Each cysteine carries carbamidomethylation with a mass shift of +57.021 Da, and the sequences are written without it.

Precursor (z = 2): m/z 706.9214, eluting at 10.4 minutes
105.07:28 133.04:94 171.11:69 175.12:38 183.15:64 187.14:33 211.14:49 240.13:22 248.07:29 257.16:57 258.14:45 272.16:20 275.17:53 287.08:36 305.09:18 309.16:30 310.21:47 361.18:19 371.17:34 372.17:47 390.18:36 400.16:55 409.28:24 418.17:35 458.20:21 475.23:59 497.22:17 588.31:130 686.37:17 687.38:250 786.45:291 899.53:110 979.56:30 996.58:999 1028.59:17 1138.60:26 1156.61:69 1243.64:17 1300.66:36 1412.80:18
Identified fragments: {"686.37": "y6", "1028.59": "y9", "272.16": "b3", "187.14": "a2"}
Putative IDs:
  TIGILTKPDLVDK, fair
  EVRLLLLTNGER, speculative

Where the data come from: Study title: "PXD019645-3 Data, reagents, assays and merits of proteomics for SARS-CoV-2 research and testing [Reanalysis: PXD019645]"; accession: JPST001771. Experimental condition: material: cells. The protein sample was treated with trypsin for digestion. MS/MS acquired on Orbitrap Fusion Lumos.